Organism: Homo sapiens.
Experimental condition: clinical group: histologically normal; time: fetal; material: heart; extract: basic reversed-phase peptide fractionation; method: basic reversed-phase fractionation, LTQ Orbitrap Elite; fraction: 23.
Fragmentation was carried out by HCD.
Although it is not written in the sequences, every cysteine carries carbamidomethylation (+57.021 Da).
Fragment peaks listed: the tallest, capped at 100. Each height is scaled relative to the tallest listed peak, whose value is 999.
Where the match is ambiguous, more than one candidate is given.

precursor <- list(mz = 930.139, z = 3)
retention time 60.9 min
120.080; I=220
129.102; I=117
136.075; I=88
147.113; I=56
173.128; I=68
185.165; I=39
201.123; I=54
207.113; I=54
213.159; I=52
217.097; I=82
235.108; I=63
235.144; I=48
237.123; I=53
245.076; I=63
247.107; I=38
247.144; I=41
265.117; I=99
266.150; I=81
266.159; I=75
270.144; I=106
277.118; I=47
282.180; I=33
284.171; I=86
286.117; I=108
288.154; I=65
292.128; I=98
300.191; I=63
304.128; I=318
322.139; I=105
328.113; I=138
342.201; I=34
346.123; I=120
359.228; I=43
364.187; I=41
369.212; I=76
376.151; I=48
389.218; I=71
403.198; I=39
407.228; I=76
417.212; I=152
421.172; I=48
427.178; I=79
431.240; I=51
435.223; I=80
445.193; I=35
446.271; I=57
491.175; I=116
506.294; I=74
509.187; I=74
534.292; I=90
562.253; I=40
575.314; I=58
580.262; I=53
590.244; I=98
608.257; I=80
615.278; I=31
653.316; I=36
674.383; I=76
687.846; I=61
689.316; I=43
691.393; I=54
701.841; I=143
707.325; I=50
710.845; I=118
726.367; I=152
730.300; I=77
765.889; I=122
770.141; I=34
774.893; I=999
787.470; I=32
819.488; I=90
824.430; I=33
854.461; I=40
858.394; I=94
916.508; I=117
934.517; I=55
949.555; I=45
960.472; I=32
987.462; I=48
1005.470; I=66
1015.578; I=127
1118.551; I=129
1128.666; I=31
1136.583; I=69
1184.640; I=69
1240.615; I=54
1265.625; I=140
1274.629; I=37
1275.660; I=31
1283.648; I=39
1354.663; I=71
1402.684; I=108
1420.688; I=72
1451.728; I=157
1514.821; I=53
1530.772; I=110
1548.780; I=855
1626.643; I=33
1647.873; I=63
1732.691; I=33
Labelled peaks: 147.113 y1+; 284.171 y2+; 431.240 y3+; 691.393 y5+; 819.488 y6+; 934.517 y7+; 1136.583 y9+; 1283.648 y10+; 1354.663 y11+; 1451.728 y12+; 726.367 y12++; 1548.780 y13+; 774.893 y13++; 1647.873 y14+; 824.430 y14++; 235.108 b2+; 322.139 b3+; 435.223 b4+; 534.292 b5+; 1240.615 b11+; 129.102 y1-H2O+; 266.159 y2-H2O+; 916.508 y7-H2O+; 1118.551 y9-H2O+; 1265.625 y10-H2O+; 1530.772 y13-H2O+; 765.889 y13-H2O++; 217.097 b2-H2O+; 304.128 b3-H2O+; 417.212 b4-H2O+; 960.472 b9-H2O+; 207.113 a2+; 407.228 a4+; 506.294 a5+; 173.128 internal-SL-CO; 185.165 internal-LV-CO; 201.123 internal-SL; 213.159 internal-LV; 237.123 internal-TY-CO; 245.076 internal-DE; 247.107 internal-TY-H2O; 265.117 internal-TY; 266.150 internal-PPA; 270.144 internal-SSL-H2O; 282.180 internal-SLV-H2O; 288.154 internal-SSL; 300.191 internal-SLV; 328.113 internal-DET-H2O; 346.123 internal-DET; 364.187 internal-TYV; 403.198 internal-PAFS; 421.172 internal-AFSD; 445.193 internal-VDET; 509.187 internal-DETY; 615.278 internal-PPAFSD; 120.080 imm(F); 136.075 imm(Y)
Possible peptides:
1. FSSLVVDETYVPPAFSDDKFIFHK: 0.99
Modifications: none | Elemental formula: C133H190N28O38 | Calculated monoisotopic mass: 2787.3796 Da | Backbone bonds with an ion: 16 of 23 | From protein: Alpha-fetoprotein (AFP, P02771) | Residues: 512-535 | Stretches of unproven order: F1-S2, V6-Y10, S16-D17, F20-I21